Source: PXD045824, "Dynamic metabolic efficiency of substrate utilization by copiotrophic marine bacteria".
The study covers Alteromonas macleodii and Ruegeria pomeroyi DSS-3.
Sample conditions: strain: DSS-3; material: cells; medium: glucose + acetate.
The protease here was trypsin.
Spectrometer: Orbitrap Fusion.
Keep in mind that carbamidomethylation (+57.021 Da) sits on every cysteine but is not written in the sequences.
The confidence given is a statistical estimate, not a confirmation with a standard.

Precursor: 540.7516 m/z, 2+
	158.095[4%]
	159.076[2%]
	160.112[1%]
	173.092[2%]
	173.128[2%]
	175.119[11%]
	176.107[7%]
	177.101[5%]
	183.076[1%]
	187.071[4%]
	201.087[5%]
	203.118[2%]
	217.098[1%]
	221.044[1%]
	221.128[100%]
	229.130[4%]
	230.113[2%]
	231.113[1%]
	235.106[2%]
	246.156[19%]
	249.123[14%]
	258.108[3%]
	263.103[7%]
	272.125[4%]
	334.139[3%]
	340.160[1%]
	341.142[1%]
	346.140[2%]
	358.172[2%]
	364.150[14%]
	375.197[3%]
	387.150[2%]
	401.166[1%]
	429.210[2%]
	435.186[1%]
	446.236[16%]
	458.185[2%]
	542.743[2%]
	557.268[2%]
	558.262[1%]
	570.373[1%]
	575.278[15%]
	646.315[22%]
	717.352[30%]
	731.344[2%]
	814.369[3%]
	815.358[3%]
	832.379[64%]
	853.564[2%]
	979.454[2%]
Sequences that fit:
1. TFDAAEAEAR (prob. 99%)
Molecular formula: C45H69N13O18
Calculated monoisotopic mass: 1079.4884 Da
Cleavages seen: 9 of 9
Protein: Valine--tRNA ligase (valS, Q5LP30)
Location: 6-15
Labelled peaks: 175.119 [y1]; 246.156 [y2]; 375.197 [y3]; 446.236 [y4]; 575.278 [y5]; 646.315 [y6]; 717.352 [y7]; 832.379 [y8]; 979.454 [y9]; 249.123 [b2]; 364.150 [b3]; 435.186 [b4]; 158.095 [y1-NH3]; 229.130 [y2-NH3]; 358.172 [y3-NH3]; 429.210 [y4-NH3]; 557.268 [y5-H2O]; 814.369 [y8-H2O]; 815.358 [y8-NH3]; 231.113 [b2-H2O]; 346.140 [b3-H2O]; 221.128 [a2]; 159.076 [int. DA-CO]; 173.092 [int. AE-CO]; 183.076 [int. AE-H2O]; 187.071 [int. DA]; 201.087 [int. AE]; 235.106 [int. FD-CO]; 258.108 [int. DAA]; 263.103 [int. FD]; 272.125 [int. AAE]; 334.139 [int. FDA]; 387.150 [int. DAAE]; 401.166 [int. AEAE]